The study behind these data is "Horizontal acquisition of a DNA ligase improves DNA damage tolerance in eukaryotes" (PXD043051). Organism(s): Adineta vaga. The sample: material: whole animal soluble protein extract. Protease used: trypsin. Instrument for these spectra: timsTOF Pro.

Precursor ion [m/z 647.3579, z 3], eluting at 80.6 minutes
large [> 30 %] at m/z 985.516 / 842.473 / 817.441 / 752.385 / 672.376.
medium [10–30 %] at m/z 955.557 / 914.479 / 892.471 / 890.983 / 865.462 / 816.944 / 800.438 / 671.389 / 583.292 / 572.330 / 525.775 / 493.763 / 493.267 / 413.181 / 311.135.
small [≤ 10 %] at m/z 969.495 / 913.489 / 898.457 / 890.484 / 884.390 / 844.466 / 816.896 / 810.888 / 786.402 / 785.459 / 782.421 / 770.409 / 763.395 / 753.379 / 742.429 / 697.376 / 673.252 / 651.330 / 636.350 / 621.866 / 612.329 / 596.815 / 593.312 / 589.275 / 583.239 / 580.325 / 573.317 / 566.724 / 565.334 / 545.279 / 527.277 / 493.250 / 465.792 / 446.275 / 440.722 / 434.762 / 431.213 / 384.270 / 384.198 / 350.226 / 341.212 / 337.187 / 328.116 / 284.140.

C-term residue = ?
Residue: lysine (K).

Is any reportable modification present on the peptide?
Yes, the peptide is modified: carbamidomethylation on C5.

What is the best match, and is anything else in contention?
- KILGC[+57.0215]VENALGLPEWIK, probability 0.99

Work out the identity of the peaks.
internal-PEW at 413.181; y3 at 446.275; b9++ at 493.267; b5 at 572.330; b6 at 671.389; y5 at 672.376; b7-H2O at 782.421; y6 at 785.459; b7 at 800.438; y7 at 842.473; b8 at 914.479; y8 at 955.557; b9 at 985.516